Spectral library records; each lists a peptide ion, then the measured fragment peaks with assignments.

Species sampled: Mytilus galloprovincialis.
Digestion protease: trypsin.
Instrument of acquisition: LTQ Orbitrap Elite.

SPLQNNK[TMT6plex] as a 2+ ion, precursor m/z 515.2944
> (101.07,8) (Imm-Q)
> (110.07,4)
> (136.07,3)
> (139.09,3)
> (157.10,100) (a2)
> (167.08,2) (b2-H2O)
> (175.12,7)
> (176.16,4)
> (181.06,2)
> (183.15,43) (internal PL-CO)
> (185.09,71) (b2)
> (188.16,3)
> (198.09,5)
> (211.14,11) (internal PL)
> (226.08,5)
> (228.17,2)
> (230.17,85) (whole tag)
> (232.14,2)
> (237.12,3)
> (242.15,5) (internal LQ)
> (243.11,3) (internal QN)
> (252.17,3)
> (253.24,30)
> (253.25,40)
> (255.11,2)
> (255.25,37)
> (257.25,35)
> (257.27,84)
> (259.27,39)
> (280.16,17) (b3-H2O)
> (286.15,2)
> (298.17,17) (b3)
> (313.24,8)
> (315.20,4)
> (318.17,3)
> (323.10,3)
> (324.08,2)
> (330.27,10)
> (339.20,8) (internal PLQ)
> (341.11,3)
> (349.19,3)
> (357.71,4)
> (372.20,3)
> (376.27,39) (y1)
> (426.23,2) (b4)
> (444.18,13)
> (445.75,6)
> (456.26,4)
> (457.32,4)
> (473.29,8) (y2-NH3)
> (490.32,40) (y2)
> (559.33,3)
> (570.30,5)
> (587.33,17) (y3-NH3)
> (604.36,71) (y3)
> (615.32,11)
> (698.36,7)
> (714.40,8) (y4-H2O)
> (715.39,43) (y4-NH3)
> (732.41,42) (y4)
> (743.38,6)
> (810.46,4)
> (828.46,3)
> (845.50,22) (y5)
Conf.: almost certain